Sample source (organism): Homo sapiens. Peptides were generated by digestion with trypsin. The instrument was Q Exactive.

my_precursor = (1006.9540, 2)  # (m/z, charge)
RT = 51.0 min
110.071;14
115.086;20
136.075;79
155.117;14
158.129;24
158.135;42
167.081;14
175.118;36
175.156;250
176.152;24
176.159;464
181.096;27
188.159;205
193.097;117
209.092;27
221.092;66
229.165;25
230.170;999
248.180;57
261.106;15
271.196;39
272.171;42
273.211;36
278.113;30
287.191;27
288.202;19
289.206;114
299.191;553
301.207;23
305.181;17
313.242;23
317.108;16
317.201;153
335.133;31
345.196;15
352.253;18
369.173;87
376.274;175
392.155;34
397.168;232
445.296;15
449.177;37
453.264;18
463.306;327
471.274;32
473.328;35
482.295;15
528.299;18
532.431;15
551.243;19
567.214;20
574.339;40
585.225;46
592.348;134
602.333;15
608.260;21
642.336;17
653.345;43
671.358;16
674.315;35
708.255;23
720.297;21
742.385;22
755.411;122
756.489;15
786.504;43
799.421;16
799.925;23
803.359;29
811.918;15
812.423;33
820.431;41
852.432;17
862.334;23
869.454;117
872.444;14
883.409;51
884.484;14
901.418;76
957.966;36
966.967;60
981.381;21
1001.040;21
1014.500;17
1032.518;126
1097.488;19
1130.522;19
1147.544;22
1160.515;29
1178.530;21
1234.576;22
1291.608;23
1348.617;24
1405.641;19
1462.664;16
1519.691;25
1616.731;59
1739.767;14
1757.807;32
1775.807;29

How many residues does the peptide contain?
15 amino acid residues.

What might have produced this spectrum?
(tmt)-S(ph)PGGGGGSDYNYESK(tmt) - firm

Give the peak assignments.
136.075 [Imm-Y]; 230.170 [intact tag]; 317.108 [internal GGSD]; 369.173 [a1]; 376.274 [y1]; 397.168 [b1]; 445.296 [y2-H2O]; 453.264 [b3-H3PO4]; 463.306 [y2]; 551.243 [b3]; 574.339 [y3-H2O]; 592.348 [y3]; 608.260 [b4]; 755.411 [y4]; 852.432 [y5-NH3]; 869.454 [y5]; 883.409 [b9-H3PO4]; 957.966 [precursor-H3PO4^2+]; 981.381 [b9]; 1014.500 [y6-H2O]; 1032.518 [y6]; 1130.522 [y7-NH3]; 1147.544 [y7]; 1160.515 [b11-H3PO4]; 1234.576 [y8]; 1291.608 [y9]; 1348.617 [y10]; 1405.641 [y11]; 1462.664 [y12]; 1519.691 [y13]; 1616.731 [y14]

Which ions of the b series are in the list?
b1, b3, b4 and b9.